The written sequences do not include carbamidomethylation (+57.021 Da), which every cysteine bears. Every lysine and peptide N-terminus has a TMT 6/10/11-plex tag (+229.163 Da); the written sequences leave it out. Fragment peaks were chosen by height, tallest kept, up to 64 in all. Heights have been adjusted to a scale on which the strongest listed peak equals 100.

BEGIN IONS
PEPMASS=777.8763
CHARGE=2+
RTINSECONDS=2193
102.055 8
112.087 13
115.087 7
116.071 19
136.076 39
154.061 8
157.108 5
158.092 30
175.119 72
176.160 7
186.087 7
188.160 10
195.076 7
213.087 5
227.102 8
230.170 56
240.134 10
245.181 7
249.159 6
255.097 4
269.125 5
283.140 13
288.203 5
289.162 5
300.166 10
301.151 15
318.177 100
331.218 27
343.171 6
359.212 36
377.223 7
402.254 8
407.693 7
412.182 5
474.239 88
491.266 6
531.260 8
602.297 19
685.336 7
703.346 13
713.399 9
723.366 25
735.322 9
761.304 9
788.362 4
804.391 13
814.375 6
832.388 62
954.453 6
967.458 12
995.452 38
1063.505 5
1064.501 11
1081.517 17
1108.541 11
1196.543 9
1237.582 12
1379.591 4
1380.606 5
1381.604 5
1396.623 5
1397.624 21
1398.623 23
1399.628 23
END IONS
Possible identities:
- EDQTEYLEE(+14.02)R | very likely
Molecular formula: C63[13C]4H104N15[15N]O26; Share of listed intensity explained: 70%; Measured neutral mass: 1553.738 Da
Peak labels: 318.177 (y2), 474.239 (b2), 175.119 (y1), 832.388 (b5), 230.170 (cleaved tag), 136.076 (Imm-Y), 995.452 (b6), 359.212 (b1), 158.092 (y1-NH3), 331.218 (a1), 723.366 (y5), 602.297 (b3), 1081.517 (y8), 301.151 (y2-NH3), 703.346 (b4), 112.087 (Imm-R-NH3), 804.391 (a5), 967.458 (a6), 1237.582 (b8), 1108.541 (b7), 300.166 (y2-H2O), 1196.543 (y9), 102.055 (Imm-E), 685.336 (b4-H2O), 814.375 (b5-H2O), 1063.505 (y8-H2O), 157.108 (y1-H2O)

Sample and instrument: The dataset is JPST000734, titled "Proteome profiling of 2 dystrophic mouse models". The sample originates from Mus musculus. Sample conditions: strain: C57BL/6 background; material: tibialis anterior muscle; health: mixed: healthy and Duchenne muscular dystrophy models; time: 16 weeks of age; multiplexed genotypes: wild type, mdx, mdx52 (3 mice each); fraction: IEF fraction 08. The protease here was trypsin. The instrument in this experiment was Q Exactive; ions were fragmented by HCD.